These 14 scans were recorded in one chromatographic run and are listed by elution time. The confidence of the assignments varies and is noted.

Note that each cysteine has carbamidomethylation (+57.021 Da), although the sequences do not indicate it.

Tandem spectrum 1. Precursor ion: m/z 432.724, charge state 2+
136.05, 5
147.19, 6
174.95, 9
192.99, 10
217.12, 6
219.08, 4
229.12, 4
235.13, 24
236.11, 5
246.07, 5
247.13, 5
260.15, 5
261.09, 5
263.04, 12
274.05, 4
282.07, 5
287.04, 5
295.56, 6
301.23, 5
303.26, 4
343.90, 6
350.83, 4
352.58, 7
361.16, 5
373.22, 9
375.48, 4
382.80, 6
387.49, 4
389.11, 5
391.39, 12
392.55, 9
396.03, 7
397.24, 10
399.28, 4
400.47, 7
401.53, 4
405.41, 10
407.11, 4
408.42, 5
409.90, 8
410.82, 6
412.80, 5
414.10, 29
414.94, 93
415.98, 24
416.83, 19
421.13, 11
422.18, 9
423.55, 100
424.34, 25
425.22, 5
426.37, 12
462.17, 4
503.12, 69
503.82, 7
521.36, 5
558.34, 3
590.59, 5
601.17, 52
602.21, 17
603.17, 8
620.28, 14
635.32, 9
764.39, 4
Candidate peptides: not identified

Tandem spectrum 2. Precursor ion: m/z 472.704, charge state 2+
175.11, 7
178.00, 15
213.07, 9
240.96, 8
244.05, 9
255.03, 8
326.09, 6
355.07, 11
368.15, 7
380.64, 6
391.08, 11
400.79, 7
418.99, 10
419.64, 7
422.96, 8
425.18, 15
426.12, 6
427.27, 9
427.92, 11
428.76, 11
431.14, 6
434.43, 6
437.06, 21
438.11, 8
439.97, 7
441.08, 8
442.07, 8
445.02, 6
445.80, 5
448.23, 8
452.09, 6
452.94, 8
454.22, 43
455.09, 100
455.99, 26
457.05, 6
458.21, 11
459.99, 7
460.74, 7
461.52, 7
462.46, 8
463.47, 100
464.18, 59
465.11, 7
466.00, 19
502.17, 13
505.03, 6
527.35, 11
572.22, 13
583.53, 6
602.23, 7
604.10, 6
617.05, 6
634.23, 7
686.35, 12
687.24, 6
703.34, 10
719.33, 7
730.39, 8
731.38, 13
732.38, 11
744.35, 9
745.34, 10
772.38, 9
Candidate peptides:
1. EEGGFDYK, 0.60
Fragment annotation:
m/z 463.47: prec-H2O²⁺
m/z 425.18: y3
m/z 502.17: b5-H2O
m/z 572.22: y4
m/z 686.35: y6
m/z 355.07: b4-H2O
m/z 240.96: b2-H2O
m/z 687.24: y6 13C

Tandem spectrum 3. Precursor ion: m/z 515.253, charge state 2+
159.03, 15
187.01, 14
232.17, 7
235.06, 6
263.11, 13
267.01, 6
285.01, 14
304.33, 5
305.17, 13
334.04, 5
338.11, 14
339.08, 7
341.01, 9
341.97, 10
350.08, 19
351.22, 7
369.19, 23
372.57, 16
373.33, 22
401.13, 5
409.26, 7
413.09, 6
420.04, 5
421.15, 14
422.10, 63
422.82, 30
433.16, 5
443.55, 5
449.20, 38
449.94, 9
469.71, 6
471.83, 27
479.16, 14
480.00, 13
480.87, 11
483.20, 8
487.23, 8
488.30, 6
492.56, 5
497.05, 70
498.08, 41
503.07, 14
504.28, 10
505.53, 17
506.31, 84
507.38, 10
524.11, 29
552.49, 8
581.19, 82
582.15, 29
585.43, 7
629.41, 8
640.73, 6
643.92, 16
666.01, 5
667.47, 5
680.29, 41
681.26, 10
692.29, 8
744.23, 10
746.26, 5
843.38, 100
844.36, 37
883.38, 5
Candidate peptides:
1. SVYVGGEYR, 0.90
Chemical formula: C46H68N12O15
Explained intensity: 53%
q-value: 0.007
Order taken from the database: G6-E7, Y8-R9
Fragment annotation:
m/z 843.38: y7
m/z 506.31: prec-H2O²⁺
m/z 581.19: y5
m/z 422.10: y7²⁺
m/z 680.29: y6
m/z 449.20: b4
m/z 844.36: y7 13C
m/z 582.15: y5 13C
m/z 524.11: y4
m/z 471.83: y8²⁺
m/z 350.08: b3
m/z 159.03: a2
m/z 421.15: a4
m/z 187.01: b2
m/z 338.11: y2
m/z 681.26: y6 13C
m/z 692.29: b7

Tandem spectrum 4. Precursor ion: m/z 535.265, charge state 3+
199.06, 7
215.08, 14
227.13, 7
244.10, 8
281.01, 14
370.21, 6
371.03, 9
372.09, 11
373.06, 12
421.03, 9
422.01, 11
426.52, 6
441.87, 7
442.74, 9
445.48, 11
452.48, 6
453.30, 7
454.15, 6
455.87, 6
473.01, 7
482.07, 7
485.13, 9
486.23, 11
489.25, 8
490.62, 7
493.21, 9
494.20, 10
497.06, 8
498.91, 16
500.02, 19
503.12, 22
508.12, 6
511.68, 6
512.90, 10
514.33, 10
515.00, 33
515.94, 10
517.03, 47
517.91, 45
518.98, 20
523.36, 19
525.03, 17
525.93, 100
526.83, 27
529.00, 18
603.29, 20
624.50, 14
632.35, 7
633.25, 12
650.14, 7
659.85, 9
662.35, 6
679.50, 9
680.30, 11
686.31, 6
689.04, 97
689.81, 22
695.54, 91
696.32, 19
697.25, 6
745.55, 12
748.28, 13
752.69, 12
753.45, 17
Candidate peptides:
1. VDAIKDTLDNDEQK, 0.95
Chemical formula: C66H110N18O28
Explained intensity: 18%
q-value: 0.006
Order taken from the database: V1-D2, K5-T7, N10-K14
Fragment annotation:
m/z 695.54: y12²⁺
m/z 603.29: y10²⁺
m/z 215.08: b2
m/z 748.28: y6
m/z 633.25: y5
m/z 486.23: b9²⁺
m/z 372.09: b7²⁺
m/z 659.85: y11²⁺
m/z 686.31: y12-H2O²⁺

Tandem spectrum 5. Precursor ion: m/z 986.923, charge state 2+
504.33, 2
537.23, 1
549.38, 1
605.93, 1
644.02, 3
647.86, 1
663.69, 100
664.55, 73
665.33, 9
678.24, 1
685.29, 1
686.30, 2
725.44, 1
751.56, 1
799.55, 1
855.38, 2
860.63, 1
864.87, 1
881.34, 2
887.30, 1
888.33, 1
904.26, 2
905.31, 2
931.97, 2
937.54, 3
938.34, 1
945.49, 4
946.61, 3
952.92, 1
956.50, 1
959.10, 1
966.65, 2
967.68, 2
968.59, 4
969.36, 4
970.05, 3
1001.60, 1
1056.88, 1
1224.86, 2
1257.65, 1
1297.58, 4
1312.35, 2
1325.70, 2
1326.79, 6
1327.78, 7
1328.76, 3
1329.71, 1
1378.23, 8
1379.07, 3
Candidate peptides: unassigned

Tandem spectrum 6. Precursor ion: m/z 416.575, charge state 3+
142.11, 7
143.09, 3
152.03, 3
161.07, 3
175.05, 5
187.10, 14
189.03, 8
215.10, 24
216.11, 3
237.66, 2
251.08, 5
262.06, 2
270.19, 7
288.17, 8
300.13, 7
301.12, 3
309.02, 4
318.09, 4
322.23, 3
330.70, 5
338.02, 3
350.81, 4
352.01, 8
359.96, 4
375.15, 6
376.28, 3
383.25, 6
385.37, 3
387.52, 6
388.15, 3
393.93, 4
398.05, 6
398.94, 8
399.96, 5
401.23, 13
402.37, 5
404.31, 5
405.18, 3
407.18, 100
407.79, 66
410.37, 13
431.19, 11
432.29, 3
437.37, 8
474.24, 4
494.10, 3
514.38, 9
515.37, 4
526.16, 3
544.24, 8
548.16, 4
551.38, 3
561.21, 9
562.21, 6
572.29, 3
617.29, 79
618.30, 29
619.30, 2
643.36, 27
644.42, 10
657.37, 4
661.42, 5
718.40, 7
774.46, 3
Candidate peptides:
1. LHPLSPEVISR, 0.65
Fragment annotation:
m/z 375.15: y3
m/z 175.05: y1
m/z 251.08: b2
m/z 474.24: y4
m/z 774.46: b7
m/z 262.06: y2

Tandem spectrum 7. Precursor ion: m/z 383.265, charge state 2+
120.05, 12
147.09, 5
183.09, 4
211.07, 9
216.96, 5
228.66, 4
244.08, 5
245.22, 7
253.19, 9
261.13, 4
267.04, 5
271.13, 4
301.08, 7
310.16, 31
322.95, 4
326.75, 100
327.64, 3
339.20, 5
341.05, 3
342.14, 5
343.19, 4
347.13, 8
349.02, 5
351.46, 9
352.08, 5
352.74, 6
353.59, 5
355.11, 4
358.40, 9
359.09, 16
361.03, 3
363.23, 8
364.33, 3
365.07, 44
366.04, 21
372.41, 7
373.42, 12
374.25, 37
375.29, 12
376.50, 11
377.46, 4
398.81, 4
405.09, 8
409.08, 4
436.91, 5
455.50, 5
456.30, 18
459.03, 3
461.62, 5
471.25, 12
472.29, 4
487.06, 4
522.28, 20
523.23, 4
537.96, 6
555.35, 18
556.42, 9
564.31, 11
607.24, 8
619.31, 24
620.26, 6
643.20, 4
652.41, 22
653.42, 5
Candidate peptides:
1. LPVVIPK, 0.70
Fragment annotation:
m/z 326.75: y6²⁺
m/z 374.25: prec-H2O²⁺
m/z 310.16: b3
m/z 619.31: b6
m/z 652.41: y6
m/z 522.28: b5
m/z 456.30: y4
m/z 555.35: y5
m/z 211.07: b2
m/z 556.42: y5 13C
m/z 620.26: b6 13C
m/z 653.42: y6 13C
m/z 147.09: y1
m/z 244.08: y2
m/z 339.20: y3-H2O
m/z 523.23: b5 13C
m/z 183.09: a2

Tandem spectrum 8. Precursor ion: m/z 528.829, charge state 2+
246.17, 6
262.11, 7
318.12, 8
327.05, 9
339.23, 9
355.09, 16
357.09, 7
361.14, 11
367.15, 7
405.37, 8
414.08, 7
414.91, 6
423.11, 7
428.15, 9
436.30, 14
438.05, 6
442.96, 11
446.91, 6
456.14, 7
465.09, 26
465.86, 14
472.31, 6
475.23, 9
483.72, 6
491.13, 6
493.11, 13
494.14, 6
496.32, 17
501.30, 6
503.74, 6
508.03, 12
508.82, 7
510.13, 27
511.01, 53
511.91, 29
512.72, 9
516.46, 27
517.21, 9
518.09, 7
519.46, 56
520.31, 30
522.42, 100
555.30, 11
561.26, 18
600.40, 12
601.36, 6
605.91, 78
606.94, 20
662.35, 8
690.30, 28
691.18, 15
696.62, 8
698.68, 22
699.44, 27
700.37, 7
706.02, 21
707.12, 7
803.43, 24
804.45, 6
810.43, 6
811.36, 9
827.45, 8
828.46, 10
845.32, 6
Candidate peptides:
1. NNKLLLVSR, 0.45
2. LDQVQLIVK with an M+1 precursor, 0.15
Fragment annotation, taking the likeliest candidate:
m/z 519.46: prec-H2O²⁺
m/z 361.14: y3
m/z 828.46: y7
m/z 339.23: b3-H2O
m/z 696.62: b6
m/z 262.11: y2
m/z 357.09: b3

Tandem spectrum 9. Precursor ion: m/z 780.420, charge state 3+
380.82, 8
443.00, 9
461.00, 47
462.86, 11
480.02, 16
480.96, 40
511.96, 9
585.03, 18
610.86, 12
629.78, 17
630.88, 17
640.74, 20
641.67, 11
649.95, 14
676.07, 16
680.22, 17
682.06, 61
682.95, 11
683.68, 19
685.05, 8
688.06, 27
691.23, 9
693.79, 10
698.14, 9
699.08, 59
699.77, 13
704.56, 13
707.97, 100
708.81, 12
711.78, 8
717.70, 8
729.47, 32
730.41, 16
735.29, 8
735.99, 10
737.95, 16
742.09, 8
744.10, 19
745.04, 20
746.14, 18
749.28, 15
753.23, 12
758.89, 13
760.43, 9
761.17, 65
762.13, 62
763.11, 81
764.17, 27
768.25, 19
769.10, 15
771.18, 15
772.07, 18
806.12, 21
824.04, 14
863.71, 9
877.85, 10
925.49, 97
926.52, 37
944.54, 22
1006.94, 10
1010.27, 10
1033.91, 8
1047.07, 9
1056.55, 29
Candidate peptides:
1. QPLIHSQNAPATGVPVPTLDQR, 0.60
Fragment annotation:
m/z 707.97: b14²⁺
m/z 925.49: y8
m/z 699.08: b14-H2O²⁺
m/z 926.52: y8 13C
m/z 729.47: y6
m/z 944.54: y18²⁺
m/z 806.12: b16²⁺
m/z 629.78: b12²⁺
m/z 676.07: y13²⁺
m/z 730.41: y6 13C
m/z 711.78: y14²⁺

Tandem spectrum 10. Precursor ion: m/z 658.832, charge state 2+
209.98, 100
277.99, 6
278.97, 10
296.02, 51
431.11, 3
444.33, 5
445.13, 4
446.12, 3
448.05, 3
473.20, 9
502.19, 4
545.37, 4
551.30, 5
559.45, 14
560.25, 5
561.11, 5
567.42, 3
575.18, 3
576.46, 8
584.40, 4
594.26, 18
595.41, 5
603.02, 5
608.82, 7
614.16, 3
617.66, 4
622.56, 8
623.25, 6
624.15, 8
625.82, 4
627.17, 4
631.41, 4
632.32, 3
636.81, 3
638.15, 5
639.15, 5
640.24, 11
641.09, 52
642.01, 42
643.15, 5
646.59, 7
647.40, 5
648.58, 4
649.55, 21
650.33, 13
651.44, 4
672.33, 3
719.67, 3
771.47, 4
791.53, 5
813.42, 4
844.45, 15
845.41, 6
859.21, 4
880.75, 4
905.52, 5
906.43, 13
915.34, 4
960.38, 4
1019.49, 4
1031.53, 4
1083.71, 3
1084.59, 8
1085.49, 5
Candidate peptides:
1. VGEEDDIDAILK, 0.60
Fragment annotation:
m/z 649.55: prec-H2O²⁺
m/z 559.45: y5
m/z 444.33: y4
m/z 560.25: y5 13C
m/z 1031.53: y9
m/z 627.17: b6-H2O
m/z 502.19: a5
m/z 672.33: y6

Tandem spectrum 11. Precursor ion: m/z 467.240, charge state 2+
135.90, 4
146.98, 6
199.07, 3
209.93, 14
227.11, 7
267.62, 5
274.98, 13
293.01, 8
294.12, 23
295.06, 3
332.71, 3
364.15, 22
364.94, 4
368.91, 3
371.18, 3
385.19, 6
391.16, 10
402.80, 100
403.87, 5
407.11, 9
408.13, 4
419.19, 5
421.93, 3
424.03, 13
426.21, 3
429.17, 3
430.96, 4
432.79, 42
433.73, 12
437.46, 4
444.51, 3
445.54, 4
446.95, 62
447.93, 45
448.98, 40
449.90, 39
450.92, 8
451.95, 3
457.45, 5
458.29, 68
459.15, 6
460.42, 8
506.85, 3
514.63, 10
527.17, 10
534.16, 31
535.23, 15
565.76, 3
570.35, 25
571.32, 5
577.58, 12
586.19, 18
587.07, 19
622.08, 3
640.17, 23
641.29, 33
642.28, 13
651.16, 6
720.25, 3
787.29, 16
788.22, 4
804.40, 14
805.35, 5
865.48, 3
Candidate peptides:
1. (ac)-SYAYLFK, 0.90
Chemical formula: C47H64N8O12
Explained intensity: 44%
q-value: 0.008
Order taken from the database: none
Fragment annotation:
m/z 402.80: y6²⁺
m/z 458.29: prec-H2O²⁺
m/z 641.29: y5
m/z 570.35: y4
m/z 294.12: y2
m/z 640.17: b5
m/z 364.15: b3
m/z 787.29: b6
m/z 804.40: y6
m/z 274.98: b2-H2O
m/z 642.28: y5 13C
m/z 527.17: b4
m/z 407.11: y3
m/z 293.01: b2
m/z 146.98: y1
m/z 805.35: y6 13C
m/z 571.32: y4 13C
m/z 788.22: b6 13C
m/z 408.13: y3 13C

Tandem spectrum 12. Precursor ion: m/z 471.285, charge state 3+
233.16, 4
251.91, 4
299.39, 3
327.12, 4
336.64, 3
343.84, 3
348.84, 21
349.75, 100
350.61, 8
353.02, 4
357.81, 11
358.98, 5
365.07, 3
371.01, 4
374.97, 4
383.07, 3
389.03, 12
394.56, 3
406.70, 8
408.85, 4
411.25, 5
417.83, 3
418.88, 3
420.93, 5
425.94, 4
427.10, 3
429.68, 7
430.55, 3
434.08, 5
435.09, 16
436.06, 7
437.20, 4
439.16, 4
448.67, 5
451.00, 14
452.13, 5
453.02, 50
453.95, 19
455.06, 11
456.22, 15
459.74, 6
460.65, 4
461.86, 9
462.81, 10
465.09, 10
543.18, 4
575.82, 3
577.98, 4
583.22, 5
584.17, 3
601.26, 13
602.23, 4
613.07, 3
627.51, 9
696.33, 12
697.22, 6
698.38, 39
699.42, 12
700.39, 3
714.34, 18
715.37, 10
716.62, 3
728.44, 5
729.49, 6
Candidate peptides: none found

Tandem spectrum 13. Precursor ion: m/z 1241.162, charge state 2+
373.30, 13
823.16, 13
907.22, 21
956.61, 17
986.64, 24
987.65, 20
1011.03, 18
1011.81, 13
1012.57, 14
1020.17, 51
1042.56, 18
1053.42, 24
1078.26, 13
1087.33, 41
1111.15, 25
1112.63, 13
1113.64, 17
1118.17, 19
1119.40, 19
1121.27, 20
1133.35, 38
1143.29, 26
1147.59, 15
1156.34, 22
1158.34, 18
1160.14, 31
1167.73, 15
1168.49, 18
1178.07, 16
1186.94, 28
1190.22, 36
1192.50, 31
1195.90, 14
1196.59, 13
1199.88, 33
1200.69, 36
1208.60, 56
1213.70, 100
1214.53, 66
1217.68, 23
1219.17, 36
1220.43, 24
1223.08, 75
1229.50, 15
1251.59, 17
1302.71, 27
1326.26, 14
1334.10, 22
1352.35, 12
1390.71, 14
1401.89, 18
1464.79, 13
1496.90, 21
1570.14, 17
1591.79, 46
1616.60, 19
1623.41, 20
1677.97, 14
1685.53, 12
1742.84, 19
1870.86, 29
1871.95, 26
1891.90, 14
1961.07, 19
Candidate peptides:
1. LTVEPAAGGEQTVIEADVVLVSAGR, 0.35
2. PLVPFGPRIRSNEQNNVIQM(ox)R, 0.05
Fragment annotation, taking the likeliest candidate:
m/z 1020.17: y21²⁺
m/z 1870.86: y19
m/z 1871.95: y19 13C
m/z 986.64: y10
m/z 1053.42: b11
m/z 907.22: b10-H2O
m/z 987.65: y10 13C
m/z 1742.84: y17

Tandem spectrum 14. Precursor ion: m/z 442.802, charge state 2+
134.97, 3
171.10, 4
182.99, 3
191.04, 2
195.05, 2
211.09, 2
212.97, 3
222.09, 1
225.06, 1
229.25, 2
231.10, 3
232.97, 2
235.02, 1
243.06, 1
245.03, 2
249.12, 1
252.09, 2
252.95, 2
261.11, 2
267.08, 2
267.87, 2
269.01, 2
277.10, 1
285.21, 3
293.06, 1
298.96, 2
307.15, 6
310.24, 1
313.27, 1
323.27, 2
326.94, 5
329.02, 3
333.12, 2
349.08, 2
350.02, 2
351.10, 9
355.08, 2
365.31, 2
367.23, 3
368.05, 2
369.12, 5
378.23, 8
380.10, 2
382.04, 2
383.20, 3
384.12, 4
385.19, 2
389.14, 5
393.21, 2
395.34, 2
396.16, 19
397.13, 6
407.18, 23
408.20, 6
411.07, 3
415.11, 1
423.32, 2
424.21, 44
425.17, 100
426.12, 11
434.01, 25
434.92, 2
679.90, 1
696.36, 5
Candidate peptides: not identified

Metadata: Enzyme: trypsin. The fragments were produced by CID. Fragments were measured at unit resolution, so match them within 0.5 m/z.